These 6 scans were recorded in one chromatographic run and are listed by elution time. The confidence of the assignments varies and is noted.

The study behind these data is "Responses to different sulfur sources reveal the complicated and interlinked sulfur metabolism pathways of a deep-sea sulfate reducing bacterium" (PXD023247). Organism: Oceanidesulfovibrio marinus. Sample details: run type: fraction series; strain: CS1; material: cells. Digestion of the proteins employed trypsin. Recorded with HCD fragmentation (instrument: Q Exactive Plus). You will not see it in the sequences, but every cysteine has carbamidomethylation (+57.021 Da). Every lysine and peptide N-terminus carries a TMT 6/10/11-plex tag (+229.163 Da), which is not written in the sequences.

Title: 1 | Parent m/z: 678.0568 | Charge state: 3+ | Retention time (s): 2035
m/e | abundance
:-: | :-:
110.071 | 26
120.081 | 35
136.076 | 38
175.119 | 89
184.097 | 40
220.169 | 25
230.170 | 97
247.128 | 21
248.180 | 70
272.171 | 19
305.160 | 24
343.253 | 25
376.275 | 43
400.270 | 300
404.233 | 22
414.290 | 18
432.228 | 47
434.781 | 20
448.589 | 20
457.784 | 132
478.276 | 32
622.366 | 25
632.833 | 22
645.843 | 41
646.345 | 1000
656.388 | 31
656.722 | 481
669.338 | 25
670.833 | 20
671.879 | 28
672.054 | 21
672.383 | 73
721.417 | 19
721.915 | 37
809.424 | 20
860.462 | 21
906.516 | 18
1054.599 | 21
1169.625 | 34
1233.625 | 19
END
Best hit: LAM(+15.99)VETLDN(+0.98)GKPIR
Estimated confidence: 55%
Annotated peaks:
m/z 175.119: y1
m/z 230.170: intact tag
m/z 343.253: b1
m/z 400.270: y5^2
m/z 414.290: b2
m/z 457.784: y6^2
m/z 622.366: y9^2
m/z 656.722: precursor-CH4SO^3
m/z 672.054: precursor-H2O^3
m/z 672.383: precursor-NH3^3
m/z 1054.599: b8-CH4SO
m/z 1169.625: b9-CH4SO
m/z 1233.625: b9

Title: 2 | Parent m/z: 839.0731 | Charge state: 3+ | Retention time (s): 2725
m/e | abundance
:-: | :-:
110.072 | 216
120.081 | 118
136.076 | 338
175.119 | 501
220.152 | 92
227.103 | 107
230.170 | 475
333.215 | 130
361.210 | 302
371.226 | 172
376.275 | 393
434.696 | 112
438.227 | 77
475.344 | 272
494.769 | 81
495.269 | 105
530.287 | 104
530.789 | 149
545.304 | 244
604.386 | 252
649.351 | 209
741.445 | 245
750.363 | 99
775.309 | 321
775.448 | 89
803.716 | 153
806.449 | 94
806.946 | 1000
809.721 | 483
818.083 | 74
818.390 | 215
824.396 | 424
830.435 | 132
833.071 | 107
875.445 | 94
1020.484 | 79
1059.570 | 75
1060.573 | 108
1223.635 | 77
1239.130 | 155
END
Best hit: MPSAVGYQPTLGTDLGDLQER and a calcium ion in place of two protons (+37.947 Da), position not fixed by the fragments
Estimated confidence: 40%
Annotated peaks:
m/z 136.076: immonium Y
m/z 175.119: y1
m/z 230.170: intact tag
m/z 333.215: a1
m/z 361.210: b1
m/z 545.304: b3
m/z 830.435: y7
m/z 833.071: precursor-H2O^3
m/z 1020.484: y19-H2O^2

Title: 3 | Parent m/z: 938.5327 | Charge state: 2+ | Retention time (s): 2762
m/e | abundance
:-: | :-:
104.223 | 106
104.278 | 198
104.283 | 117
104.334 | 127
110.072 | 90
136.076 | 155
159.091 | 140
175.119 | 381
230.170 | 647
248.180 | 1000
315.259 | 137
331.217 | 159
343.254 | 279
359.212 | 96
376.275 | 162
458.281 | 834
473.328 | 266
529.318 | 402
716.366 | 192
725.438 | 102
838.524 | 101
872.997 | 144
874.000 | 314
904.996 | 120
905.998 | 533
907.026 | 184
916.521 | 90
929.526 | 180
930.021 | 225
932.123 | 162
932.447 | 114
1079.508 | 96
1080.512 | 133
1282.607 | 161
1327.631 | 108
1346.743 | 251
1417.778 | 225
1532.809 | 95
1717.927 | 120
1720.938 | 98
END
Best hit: LDAPVLVTGATGYVGGR via the M+1 peak
Estimated confidence: 90%
Theoretical neutral mass: 1874.0465 Da
Order taken from the database: P4-V5, V7-G16
Annotated peaks:
m/z 136.076: immonium Y
m/z 175.119: y1
m/z 230.170: intact tag
m/z 315.259: a1
m/z 343.254: b1
m/z 458.281: b2
m/z 529.318: b3
m/z 725.438: b5
m/z 838.524: b6
m/z 1346.743: y14
m/z 1417.778: y15
m/z 1532.809: y16

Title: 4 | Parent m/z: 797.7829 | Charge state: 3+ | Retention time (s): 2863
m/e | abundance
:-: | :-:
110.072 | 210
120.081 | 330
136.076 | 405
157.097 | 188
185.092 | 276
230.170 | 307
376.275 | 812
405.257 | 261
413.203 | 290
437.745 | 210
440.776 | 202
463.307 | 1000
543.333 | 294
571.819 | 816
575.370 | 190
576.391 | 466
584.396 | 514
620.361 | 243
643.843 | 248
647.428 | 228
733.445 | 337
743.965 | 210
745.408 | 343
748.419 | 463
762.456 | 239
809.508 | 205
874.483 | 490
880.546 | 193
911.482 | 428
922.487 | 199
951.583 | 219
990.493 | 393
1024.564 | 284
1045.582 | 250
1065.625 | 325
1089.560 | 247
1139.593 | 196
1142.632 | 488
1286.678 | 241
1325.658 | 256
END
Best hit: LQIPAGAANPSPPVGPALGQHGL
Estimated confidence: 90%
Theoretical neutral mass: 2390.3273 Da
Error: -0.2 ppm
Species: Oceanidesulfovibrio marinus
Order taken from the database: L1-I3, P4-G6, P10-S11, P13-L23
Annotated peaks:
m/z 110.072: immonium H
m/z 230.170: intact tag
m/z 571.819: y12^2
m/z 584.396: b3
m/z 809.508: b6
m/z 880.546: b7
m/z 951.583: b8
m/z 1045.582: y11
m/z 1065.625: b9
m/z 1142.632: y12

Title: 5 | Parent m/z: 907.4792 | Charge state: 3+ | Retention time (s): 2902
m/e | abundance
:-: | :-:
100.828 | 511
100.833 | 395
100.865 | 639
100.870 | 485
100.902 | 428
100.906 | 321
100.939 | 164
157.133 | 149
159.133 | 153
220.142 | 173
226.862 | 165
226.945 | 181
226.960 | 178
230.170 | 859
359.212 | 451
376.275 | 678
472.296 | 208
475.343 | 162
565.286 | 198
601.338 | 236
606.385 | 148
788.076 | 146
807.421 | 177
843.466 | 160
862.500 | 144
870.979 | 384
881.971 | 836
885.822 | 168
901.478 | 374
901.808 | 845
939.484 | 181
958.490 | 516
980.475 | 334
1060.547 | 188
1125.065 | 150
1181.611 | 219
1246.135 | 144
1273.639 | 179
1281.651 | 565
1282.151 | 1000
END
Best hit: EIELEDKFENMGAQMVK, carrying a sodium ion in place of a proton (+21.982 Da) at an undetermined site
Estimated confidence: 90%
Species: Oceanidesulfovibrio marinus
Annotated peaks:
m/z 230.170: intact tag
m/z 359.212: b1
m/z 376.275: y1
m/z 472.296: b2
m/z 475.343: y2
m/z 601.338: b3
m/z 606.385: y3
m/z 788.076: y16^3
m/z 807.421: b9^2
m/z 843.466: b5
m/z 862.500: y6
m/z 870.979: y11^2
m/z 901.478: precursor-H2O^3
m/z 901.808: precursor-NH3^3
m/z 939.484: y12^2
m/z 980.475: b6
m/z 1060.547: y14^2
m/z 1125.065: y15^2
m/z 1181.611: y16^2

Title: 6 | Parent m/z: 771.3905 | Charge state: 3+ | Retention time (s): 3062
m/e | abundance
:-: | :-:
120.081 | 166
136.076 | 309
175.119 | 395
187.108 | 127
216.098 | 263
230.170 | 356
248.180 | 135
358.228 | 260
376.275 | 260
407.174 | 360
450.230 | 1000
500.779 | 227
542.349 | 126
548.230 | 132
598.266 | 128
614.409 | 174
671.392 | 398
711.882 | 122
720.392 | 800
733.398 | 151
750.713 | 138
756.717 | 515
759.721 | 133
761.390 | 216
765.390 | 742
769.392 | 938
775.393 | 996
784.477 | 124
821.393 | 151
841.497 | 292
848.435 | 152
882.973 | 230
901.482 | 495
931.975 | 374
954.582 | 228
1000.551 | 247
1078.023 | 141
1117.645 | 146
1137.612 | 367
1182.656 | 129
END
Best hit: QIAELGIYPAVDPLDSTSR and a calcium ion in place of two protons (+37.947 Da), position not fixed by the fragments
Estimated confidence: 90%
Species: Oceanidesulfovibrio marinus
Annotated peaks:
m/z 136.076: immonium Y
m/z 175.119: y1
m/z 230.170: intact tag
m/z 358.228: b1
m/z 450.230: y4
m/z 542.349: b3
m/z 548.230: y5-NH3
m/z 598.266: y11^2
m/z 671.392: b4
m/z 765.390: precursor-H2O^3
m/z 775.393: y7
m/z 784.477: b5
m/z 821.393: y15^2
m/z 841.497: b6
m/z 954.582: b7
m/z 1117.645: b8